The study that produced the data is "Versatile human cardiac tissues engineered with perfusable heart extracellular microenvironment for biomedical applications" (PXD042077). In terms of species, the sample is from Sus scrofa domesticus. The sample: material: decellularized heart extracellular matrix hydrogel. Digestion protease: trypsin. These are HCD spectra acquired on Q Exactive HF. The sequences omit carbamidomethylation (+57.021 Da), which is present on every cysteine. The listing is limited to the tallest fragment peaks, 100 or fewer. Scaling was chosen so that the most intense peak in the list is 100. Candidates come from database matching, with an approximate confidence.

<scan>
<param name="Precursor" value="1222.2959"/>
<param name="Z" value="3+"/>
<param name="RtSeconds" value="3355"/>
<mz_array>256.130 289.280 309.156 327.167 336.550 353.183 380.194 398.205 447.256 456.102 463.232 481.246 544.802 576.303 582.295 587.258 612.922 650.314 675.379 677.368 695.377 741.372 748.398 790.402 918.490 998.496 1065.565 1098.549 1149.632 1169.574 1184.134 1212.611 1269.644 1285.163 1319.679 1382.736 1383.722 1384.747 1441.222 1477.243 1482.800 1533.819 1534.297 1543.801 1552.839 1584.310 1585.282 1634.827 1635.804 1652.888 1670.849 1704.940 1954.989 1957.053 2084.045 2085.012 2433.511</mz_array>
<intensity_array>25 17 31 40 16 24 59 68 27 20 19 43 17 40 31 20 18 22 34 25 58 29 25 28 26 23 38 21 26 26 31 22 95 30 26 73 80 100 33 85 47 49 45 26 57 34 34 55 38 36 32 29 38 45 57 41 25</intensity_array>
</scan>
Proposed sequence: TGPAATTLADGAAAEALVESSEVAVIGFFKDVESAAAK (0.99)
Mods: none; Molecular formula: C161H258N40O57; Intensity explained: 51%; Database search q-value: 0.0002; Neutral mass: 3663.866 Da; Residues whose order the peaks leave open: T1-P3, T6-A9, G11-A12, A16-V18, S20-V23, A24-V25, S34-K38
Identified fragments: y(12) = 1269.64; y(28)++ = 1383.72; y(13) = 1382.74; b(5) = 398.21; b(5)-H2O = 380.19; b(8)-H2O = 695.38; y(20) = 2084.05; y(15) = 1552.84; b(6)-H2O = 481.25; y(6) = 576.30; b(4) = 327.17; y(19) = 1954.99; y(10) = 1065.57; y(7) = 675.38; y(29)++ = 1441.22; y(23)++ = 1184.13; b(4)-H2O = 309.16; b(7)-H2O = 582.30; y(8) = 790.40; y(5) = 447.26; y(9) = 918.49; b(14) = 1169.57; y(26)++ = 1319.68; b(3) = 256.13; y(11) = 1212.61; b(13) = 1098.55